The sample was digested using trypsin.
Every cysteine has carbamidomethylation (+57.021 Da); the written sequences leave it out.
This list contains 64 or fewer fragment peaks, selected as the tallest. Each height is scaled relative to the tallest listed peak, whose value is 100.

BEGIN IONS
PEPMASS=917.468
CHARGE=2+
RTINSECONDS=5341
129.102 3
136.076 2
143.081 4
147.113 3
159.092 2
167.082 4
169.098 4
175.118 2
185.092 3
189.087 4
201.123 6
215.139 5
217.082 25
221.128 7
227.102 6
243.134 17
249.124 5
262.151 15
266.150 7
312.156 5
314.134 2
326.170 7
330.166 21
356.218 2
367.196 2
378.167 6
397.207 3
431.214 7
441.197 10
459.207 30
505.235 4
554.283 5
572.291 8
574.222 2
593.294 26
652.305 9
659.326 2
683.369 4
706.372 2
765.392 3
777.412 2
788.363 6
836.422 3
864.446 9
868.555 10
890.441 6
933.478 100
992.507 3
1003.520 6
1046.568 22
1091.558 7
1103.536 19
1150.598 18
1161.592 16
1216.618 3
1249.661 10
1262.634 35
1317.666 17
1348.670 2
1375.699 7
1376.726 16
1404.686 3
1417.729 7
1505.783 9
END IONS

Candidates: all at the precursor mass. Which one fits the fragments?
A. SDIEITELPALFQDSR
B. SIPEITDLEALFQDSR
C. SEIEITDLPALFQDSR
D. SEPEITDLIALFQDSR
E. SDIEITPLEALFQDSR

The answer is C, SEIEITDLPALFQDSR. Matched b and y ions by option: 10 for A, 7 for B, 15 for C, 8 for D and 7 for E.

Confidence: near certain
Annotated peaks:
y(1) +R: 175.12
y(2) +S: 262.15
y(4) +QD: 505.24
y(5) +F: 652.31
y(6) +L: 765.39
y(7) +A: 836.42
y(8) +P: 933.48
y(9) +L: 1046.57
y(10) +D: 1161.59
y(11) +T: 1262.63
b(2) +SE: 217.08
b(3) +I: 330.17
b(4) +E: 459.21
b(5) +I: 572.29
b(7) +TD: 788.36
b(3)-H2O: 312.16
b(4)-H2O: 441.20
b(5)-H2O: 554.28
a(2): 189.09
a(4): 431.21
int(PA): 169.10
int(IT): 215.14
int(EI): 243.13
int(DLP): 326.17
int(IEI): 356.22
int(DLPA): 397.21